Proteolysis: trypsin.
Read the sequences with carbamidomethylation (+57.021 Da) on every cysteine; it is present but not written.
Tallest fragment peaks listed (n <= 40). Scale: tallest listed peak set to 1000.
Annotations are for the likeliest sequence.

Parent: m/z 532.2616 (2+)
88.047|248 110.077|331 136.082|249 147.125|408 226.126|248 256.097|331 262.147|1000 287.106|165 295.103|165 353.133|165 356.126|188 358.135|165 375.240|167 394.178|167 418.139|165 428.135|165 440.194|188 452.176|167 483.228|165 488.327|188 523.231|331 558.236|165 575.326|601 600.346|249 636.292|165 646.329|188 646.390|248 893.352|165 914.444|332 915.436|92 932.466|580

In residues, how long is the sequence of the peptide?
10 residues in total.

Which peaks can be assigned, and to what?
262.147: y2, 287.106: internal-GDN, 358.135: internal-GDNA, 375.240: y3, 418.139: b4, 488.327: y4, 575.326: y5, 646.390: y6, 914.444: y9-H2O, 915.436: y9-NH3, 932.466: y9

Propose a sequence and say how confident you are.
{"MGDNASLIDK": 0.99}

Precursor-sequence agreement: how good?
Calculation gives m/z 532.2581, hence an error of +6.7 ppm.